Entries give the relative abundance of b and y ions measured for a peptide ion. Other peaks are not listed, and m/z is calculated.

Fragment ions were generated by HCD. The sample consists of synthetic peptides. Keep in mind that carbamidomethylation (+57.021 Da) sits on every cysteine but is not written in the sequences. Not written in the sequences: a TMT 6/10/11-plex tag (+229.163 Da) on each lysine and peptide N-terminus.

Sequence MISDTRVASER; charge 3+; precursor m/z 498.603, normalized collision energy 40
  [175.119,34] = y1
  [304.162,1] = y2
  [359.204,2] = y6(2+)
  [361.211,15] = b1
  [391.194,5] = y3
  [409.728,100] = y7(2+)
  [462.231,15] = y4
  [467.255,4] = b6(2+)
  [474.295,9] = b2
  [552.308,1] = b8(2+)
  [561.299,20] = y5
  [567.299,2] = y10(2+)
  [660.345,4] = b10(2+)
  [676.354,35] = b4
  [777.401,1] = b5

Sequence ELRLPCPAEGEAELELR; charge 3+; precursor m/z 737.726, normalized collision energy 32
  [175.119,73] = y1
  [288.203,100] = y2
  [314.703,39] = b3(2+)
  [359.213,25] = b1
  [371.245,5] = b4(2+)
  [417.246,5] = y3
  [419.771,5] = b5(2+)
  [472.297,16] = b2
  [499.786,18] = b6(2+)
  [530.330,29] = y4
  [548.313,10] = b7(2+)
  [583.831,18] = b8(2+)
  [607.307,6] = y11(2+)
  [628.398,9] = b3
  [648.353,32] = b9(2+)
  [659.372,8] = y5
  [676.863,20] = b10(2+)
  [730.409,28] = y6
  [735.848,2] = y13(2+)
  [741.385,64] = b11(2+)
  [776.903,41] = b12(2+)
  [838.535,3] = b5
  [841.424,87] = b13(2+)
  [859.452,8] = y7
  [870.441,3] = y15(2+)
  [897.966,21] = b14(2+)
  [916.473,51] = y8
  [926.983,23] = y16(2+)
  [962.488,30] = b15(2+)
  [998.565,5] = b6
  [1019.030,5] = b16(2+)
  [1045.516,28] = y9
  [1116.553,21] = y10
  [1166.655,2] = b8
  [1213.606,59] = y11
  [1295.698,5] = b9
  [1352.719,2] = b10
  [1373.637,8] = y12
  [1470.689,25] = y13
  [1481.762,4] = b11
  [1552.799,2] = b12
  [1583.773,6] = y14
  [1681.842,4] = b13

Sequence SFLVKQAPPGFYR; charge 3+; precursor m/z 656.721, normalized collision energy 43
  [175.119,100] = y1
  [317.202,66] = b1
  [320.166,5] = y5(2+)
  [338.182,15] = y2
  [368.692,3] = y6(2+)
  [464.271,69] = b2
  [485.251,5] = y3
  [517.344,55] = b5(2+)
  [542.272,8] = y4
  [577.355,69] = b3
  [581.373,68] = b6(2+)
  [616.892,41] = b7(2+)
  [639.325,22] = y5
  [646.869,6] = y9(2+)
  [665.418,4] = b8(2+)
  [676.423,19] = b4
  [696.404,5] = y10(2+)
  [736.378,58] = y6
  [742.456,6] = b10(2+)
  [752.945,4] = y11(2+)
  [807.415,21] = y7
  [826.480,2] = y12(2+)
  [935.473,12] = y8
  [1033.681,3] = b5
  [1161.740,3] = b6
  [1232.777,2] = b7
  [1292.731,2] = y9
  [1391.800,1] = y10

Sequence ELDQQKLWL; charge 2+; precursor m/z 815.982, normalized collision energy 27
  [359.213,17] = b1
  [472.297,10] = b2
  [587.324,57] = b3
  [600.853,33] = b6(2+)
  [657.395,97] = b7(2+)
  [715.382,6] = b4
  [750.435,100] = b8(2+)
  [788.523,8] = y4
  [843.441,5] = b5
  [916.582,6] = y5
  [1044.640,28] = y6
  [1159.667,9] = y7
  [1272.751,9] = y8

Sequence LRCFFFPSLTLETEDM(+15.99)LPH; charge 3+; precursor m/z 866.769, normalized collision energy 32
  [156.077,25] = y1
  [253.130,100] = y2
  [366.214,7] = y3
  [477.265,10] = b5(2+)
  [513.249,3] = y4
  [550.799,23] = b6(2+)
  [599.326,11] = b7(2+)
  [628.276,5] = y5
  [642.842,28] = b8(2+)
  [699.384,22] = b9(2+)
  [749.908,34] = b10(2+)
  [806.454,21] = b4
  [858.366,6] = y7
  [870.971,35] = b12(2+)
  [921.495,8] = b13(2+)
  [986.016,7] = b14(2+)
  [987.409,7] = y8
  [1043.529,60] = b15(2+)
  [1100.591,17] = b6
  [1117.047,23] = b16(2+)
  [1173.589,10] = b17(2+)
  [1201.541,5] = y10

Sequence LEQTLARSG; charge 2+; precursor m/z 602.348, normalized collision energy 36
  [163.071,31] = y2
  [319.172,11] = y3
  [343.254,58] = b1
  [390.210,11] = y4
  [472.297,59] = b2
  [503.294,11] = y5
  [521.316,98] = b7(2+)
  [564.832,19] = b8(2+)
  [600.355,44] = b3
  [604.341,21] = y6
  [701.403,100] = b4
  [732.400,56] = y7
  [814.487,49] = b5
  [861.442,61] = y8
  [885.524,44] = b6